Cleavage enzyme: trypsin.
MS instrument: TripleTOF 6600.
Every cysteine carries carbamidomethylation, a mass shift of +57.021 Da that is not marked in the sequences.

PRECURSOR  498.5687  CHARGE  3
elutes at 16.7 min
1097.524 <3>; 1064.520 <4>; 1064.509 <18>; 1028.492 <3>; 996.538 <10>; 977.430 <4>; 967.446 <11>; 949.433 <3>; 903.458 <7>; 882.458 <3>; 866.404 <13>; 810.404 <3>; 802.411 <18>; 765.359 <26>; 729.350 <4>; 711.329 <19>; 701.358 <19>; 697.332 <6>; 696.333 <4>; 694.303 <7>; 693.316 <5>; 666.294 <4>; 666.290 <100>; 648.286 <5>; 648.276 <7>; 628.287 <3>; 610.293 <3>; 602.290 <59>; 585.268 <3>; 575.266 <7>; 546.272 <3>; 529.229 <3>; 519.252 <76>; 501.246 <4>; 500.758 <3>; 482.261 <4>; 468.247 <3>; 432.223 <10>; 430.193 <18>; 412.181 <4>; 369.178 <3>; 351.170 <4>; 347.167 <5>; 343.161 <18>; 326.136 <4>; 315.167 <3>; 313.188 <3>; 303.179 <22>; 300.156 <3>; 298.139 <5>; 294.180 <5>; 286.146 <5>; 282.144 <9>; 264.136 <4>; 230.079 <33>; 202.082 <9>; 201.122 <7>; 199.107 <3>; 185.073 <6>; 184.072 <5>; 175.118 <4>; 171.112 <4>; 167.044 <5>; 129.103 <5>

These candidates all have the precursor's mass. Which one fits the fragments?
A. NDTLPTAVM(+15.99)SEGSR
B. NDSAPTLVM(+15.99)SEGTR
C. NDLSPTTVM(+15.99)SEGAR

Select C (NDLSPTTVM(+15.99)SEGAR). Ion matches (b and y): 2 for A, 2 for B and 14 for C.

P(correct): 99%
Annotation: y1 = 175.118, y3 = 303.179, y4 = 432.223, y5 = 519.252, y6 = 666.290, y7 = 765.359, y8 = 866.404, y9 = 967.446, y10 = 1064.509, b2 = 230.079, b3 = 343.161, b4 = 430.193, b6 = 628.287, b7 = 729.350, y3-NH3 = 286.146, y5-H2O = 501.246, y6-CH4SO = 602.290, y6-H2O = 648.276, y7-CH4SO = 701.358, y8-CH4SO = 802.411, y9-CH4SO = 903.458, y9-H2O = 949.433, b3-NH3 = 326.136, b4-H2O = 412.181, b6-H2O = 610.293, b7-H2O = 711.329, b8-H2O = 810.404, a2 = 202.082, a3 = 315.167, int(PT-CO) = 171.112, int(PT) = 199.107, int(PTT-H2O) = 282.144, int(PTT) = 300.156